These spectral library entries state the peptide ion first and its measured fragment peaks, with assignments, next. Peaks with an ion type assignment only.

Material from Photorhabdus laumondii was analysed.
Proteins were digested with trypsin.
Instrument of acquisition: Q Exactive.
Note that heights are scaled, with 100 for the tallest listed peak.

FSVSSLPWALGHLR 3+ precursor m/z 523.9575
110.072 (9.0) H immonium
120.081 (100.0) F immonium
159.092 (10.1) W immonium
159.113 (12.1) int SV-CO
175.120 (7.3) y1
187.108 (10.9) int SV
207.113 (36.1) a2
217.098 (8.8) b2-H2O
235.108 (21.3) b2
256.130 (11.7) int SVS-H2O
274.141 (7.3) int SVS
284.140 (13.3) int PW
288.203 (3.9) y2
316.166 (7.8) b3-H2O
355.177 (6.8) int PWA
426.746 (4.4) y7 2+
475.273 (59.2) y8 2+
482.284 (22.2) y4
531.815 (6.9) y9 2+
595.368 (19.2) y5
618.846 (4.9) y11 2+
666.406 (35.1) y6
852.485 (17.5) y7
949.538 (80.5) y8
Estimated confidence: firm, 99%

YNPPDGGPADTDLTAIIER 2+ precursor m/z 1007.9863
175.119 (2.4) y1
278.113 (5.6) b2
310.140 (3.4) int PPD
367.162 (1.0) int PPDG
417.246 (1.9) y3
424.182 (1.8) int NPPD
702.412 (1.2) y6
815.499 (2.8) y7
820.910 (6.0) y16 2+
860.432 (3.3) y17-H2O 2+
869.437 (100.0) y17 2+
1031.574 (4.1) y9
1146.598 (1.7) y10
1314.691 (4.0) y12
1371.714 (1.7) y13
1428.734 (3.6) y14
1543.765 (1.5) y15
1640.818 (5.2) y16
1737.866 (1.3) y17
Estimated confidence: firm, 99%

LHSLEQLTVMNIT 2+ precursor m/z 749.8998
104.053 (70.7) M immonium
110.072 (39.9) H immonium
173.129 (17.4) int SL-CO
200.139 (80.2) int NI-CO
201.123 (26.3) int SL
215.139 (18.7) y2-H2O
228.134 (60.0) int NI
233.150 (44.1) y2
246.091 (100.0) int MN
251.151 (74.3) b2
338.183 (20.2) b3
345.159 (27.2) int VMN
359.174 (22.3) int MNI
452.748 (92.2) b8-H2O 2+
461.754 (36.3) b8 2+
502.283 (84.6) b9-H2O 2+
559.290 (13.2) y5-H2O
580.310 (27.8) b5
633.826 (13.2) b11 2+
634.326 (14.7) b11 2+ M+1
681.364 (12.9) b12-H2O 2+
690.366 (16.3) b12 2+
708.368 (59.9) b6
791.427 (16.6) y7
821.452 (70.5) b7
904.489 (88.7) b8-H2O
922.501 (64.0) b8
1003.558 (91.4) b9-H2O
1021.568 (82.6) b9
1152.608 (40.9) b10
1266.652 (57.2) b11
Estimated confidence: firm, 99%